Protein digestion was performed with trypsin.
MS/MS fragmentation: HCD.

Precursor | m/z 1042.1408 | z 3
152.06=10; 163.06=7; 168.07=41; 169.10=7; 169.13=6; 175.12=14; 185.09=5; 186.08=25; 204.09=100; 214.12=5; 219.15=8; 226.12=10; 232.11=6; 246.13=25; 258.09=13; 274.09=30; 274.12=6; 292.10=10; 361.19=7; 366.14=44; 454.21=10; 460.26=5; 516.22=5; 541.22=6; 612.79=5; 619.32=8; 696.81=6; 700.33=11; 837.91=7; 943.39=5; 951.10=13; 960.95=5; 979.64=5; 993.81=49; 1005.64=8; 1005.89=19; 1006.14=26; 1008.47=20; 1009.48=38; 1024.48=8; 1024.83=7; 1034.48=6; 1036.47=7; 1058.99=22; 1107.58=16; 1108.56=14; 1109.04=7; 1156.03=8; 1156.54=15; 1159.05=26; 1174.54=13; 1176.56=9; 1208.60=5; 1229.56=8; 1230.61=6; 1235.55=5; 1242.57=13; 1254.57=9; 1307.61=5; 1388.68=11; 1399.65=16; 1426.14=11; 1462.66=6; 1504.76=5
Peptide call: C(+57.02)LPAAEGDPQGQGLHDGSFGPASGTLGQEDR [0.60]
Observed mass: 3123.401 Da
Fragment ions: 175.12 is y1, 246.13 is a2, 274.12 is b2, 700.33 is y6-NH3, 951.10 is y29 3+, 1034.48 is y21-H2O 2+, 1036.47 is precursor-NH3 3+, 1156.03 is y23 2+, 1156.54 is y23 2+ 13C, 1426.14 is y29 2+